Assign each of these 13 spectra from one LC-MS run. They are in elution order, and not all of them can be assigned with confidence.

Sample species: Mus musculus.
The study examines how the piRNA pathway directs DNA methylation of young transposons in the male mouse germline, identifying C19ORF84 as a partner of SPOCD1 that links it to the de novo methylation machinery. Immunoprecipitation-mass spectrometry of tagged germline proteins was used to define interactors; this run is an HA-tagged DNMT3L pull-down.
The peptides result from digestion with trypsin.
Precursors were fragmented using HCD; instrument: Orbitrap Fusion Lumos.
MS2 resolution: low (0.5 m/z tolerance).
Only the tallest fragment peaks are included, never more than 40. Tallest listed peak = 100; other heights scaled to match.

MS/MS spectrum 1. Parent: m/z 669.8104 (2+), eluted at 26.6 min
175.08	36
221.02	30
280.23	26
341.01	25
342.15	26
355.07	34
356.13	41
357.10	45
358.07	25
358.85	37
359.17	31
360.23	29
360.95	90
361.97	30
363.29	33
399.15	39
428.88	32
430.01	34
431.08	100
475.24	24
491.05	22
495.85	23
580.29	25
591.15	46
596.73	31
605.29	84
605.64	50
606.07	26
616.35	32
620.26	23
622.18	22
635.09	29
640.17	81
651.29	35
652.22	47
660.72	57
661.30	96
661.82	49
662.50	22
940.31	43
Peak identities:
363.29: y3 +SEK
491.05: y9^2+
358.85: b3 +SRD
430.01: b4 +A
341.01: b3-H2O
342.15: b3-NH3
660.72: precursor-H2O^2+
Ranked matches:
1) SRDASEDKSSEK [30%]

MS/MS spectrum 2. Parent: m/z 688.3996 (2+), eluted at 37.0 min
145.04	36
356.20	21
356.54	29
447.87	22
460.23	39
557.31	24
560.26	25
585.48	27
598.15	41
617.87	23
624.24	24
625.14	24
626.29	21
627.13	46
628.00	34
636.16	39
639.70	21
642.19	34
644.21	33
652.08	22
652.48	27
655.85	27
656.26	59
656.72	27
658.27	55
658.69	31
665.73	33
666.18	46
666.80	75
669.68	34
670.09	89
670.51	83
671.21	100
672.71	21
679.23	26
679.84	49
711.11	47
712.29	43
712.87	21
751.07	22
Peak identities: none
Ranked matches: no confident match

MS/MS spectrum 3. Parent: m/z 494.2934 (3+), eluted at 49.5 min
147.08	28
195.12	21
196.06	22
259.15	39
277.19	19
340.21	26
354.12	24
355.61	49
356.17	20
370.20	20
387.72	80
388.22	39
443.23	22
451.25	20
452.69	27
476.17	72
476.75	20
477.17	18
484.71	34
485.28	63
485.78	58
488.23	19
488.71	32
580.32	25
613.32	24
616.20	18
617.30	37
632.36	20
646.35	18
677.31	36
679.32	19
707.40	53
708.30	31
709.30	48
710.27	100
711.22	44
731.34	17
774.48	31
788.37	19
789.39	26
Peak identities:
147.08: y1 +K
580.32: y6
677.31: y7 +P
774.48: y8 +P
387.72: y8^2+
485.78: y10^2+ +PV
707.40: b6
354.12: b6^2+
451.25: b8^2+ +PP
632.36: b12^2+
488.23: precursor-H2O^3+
708.30: b6 isotope
Ranked matches:
1) RPEKPVPPPPPAAK [85%]
Chemical formula: C69H113N19O17 | From protein: CD2-associated protein (Cd2ap, Q9JLQ0) | Organism: Mus musculus

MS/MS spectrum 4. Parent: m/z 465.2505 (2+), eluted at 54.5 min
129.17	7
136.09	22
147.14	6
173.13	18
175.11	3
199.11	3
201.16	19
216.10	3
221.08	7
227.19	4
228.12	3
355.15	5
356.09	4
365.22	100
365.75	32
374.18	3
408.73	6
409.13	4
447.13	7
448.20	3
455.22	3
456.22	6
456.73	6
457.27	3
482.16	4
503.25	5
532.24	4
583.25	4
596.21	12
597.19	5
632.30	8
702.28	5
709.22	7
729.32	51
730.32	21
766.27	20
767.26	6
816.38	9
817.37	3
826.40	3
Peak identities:
147.14: y1 +K
374.18: y3 +VQ
503.25: y4 +E
632.30: y5 +E
729.32: y6 +P
365.22: y6^2+
816.38: y7 +S
408.73: y7^2+
201.16: b2 +LS
129.17: y1-H2O
409.13: b4-H2O
766.27: b7-NH3
173.13: a2
456.22: precursor-H2O^2+
730.32: y6 isotope
767.26: b7-NH3 isotope
817.37: y7 isotope
Ranked matches:
1) LSPEEVQK [95%]
Chemical formula: C40H68N10O15

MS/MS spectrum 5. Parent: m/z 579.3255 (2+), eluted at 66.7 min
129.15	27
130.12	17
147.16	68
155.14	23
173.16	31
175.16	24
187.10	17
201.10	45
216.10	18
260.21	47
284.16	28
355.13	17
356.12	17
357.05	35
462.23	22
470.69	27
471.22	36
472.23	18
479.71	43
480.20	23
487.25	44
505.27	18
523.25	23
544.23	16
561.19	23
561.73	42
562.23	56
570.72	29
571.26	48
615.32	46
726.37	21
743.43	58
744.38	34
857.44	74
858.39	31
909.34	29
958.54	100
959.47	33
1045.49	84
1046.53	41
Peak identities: none
Ranked matches: unassigned

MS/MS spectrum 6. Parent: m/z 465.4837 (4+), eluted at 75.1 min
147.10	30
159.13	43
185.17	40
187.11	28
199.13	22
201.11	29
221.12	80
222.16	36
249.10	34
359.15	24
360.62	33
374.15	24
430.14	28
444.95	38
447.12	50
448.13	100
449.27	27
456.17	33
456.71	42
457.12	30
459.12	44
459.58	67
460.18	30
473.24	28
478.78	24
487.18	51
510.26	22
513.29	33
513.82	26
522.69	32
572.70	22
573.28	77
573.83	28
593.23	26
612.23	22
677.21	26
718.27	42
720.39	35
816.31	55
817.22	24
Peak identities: none
Ranked matches: unidentified

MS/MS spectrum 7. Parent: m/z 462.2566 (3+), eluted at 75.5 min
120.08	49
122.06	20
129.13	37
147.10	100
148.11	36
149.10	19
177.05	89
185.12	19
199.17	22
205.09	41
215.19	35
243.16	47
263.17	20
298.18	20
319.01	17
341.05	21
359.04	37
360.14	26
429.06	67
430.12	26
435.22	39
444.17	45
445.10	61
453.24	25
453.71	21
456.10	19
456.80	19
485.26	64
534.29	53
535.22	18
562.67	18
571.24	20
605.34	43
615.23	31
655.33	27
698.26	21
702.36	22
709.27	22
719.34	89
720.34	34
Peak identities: none
Ranked matches: unassigned

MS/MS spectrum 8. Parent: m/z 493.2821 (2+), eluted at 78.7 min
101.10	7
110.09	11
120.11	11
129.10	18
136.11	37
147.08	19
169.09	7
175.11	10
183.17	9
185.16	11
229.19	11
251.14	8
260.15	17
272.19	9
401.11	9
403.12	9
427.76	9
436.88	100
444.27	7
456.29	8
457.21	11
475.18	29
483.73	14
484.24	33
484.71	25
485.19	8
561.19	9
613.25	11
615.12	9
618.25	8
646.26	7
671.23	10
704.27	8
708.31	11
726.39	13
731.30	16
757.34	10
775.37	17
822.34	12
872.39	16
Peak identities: none
Ranked matches: no confident match

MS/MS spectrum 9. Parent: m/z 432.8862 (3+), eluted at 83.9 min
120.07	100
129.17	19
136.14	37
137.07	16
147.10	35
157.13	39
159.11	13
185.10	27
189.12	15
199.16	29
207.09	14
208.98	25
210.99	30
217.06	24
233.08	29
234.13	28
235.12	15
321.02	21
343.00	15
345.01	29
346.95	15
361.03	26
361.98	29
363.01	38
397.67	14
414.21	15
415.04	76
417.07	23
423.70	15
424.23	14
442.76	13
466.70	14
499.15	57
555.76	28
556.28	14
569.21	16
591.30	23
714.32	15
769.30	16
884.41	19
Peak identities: none
Ranked matches: unknown

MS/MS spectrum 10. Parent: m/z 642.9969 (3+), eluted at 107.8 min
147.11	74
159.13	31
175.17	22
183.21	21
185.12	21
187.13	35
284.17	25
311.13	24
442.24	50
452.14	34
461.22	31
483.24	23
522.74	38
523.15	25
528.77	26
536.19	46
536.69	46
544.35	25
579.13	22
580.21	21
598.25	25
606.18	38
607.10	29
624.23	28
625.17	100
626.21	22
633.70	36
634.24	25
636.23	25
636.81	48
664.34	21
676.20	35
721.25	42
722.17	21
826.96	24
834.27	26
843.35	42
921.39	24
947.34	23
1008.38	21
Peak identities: none
Ranked matches: none found

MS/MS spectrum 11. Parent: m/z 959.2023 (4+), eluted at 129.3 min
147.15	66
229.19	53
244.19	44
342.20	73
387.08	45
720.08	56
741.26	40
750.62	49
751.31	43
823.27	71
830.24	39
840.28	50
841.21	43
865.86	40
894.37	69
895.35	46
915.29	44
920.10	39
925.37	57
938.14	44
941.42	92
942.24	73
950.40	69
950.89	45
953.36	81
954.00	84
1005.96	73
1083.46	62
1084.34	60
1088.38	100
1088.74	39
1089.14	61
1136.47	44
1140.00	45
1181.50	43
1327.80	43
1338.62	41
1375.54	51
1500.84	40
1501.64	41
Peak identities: none
Ranked matches: no reliable match

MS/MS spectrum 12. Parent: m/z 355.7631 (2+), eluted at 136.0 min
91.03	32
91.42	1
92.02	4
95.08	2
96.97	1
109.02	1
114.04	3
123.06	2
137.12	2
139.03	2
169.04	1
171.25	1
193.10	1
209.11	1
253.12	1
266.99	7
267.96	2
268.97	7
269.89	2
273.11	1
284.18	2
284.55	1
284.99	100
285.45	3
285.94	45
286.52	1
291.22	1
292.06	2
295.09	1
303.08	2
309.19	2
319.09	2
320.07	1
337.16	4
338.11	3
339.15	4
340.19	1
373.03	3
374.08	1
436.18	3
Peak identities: none
Ranked matches: not identified

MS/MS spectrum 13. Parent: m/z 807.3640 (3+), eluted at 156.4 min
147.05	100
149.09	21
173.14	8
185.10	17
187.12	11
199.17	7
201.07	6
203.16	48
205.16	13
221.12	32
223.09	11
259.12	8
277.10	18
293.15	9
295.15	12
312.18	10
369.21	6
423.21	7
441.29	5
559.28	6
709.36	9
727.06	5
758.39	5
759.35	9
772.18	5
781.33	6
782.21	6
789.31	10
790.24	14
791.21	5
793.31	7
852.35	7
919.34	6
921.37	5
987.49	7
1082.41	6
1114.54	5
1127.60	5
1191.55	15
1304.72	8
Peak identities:
147.05: y1 +K
781.33: y6
852.35: y7 +A
1082.41: y9 +TE
201.07: b2 +SI
223.09: b4^2+ +ED
312.18: b3-H2O
173.14: a2
Ranked matches:
1) SIEDFLSC[+57.0215]LDSATEAC[+57.0215]DIM[+15.9949]VK [90%]
Chemical formula: C100H162N24O39S3 | From protein: E3 UFM1-protein ligase 1 (Ufl1, Q8CCJ3) | Organism: Mus musculus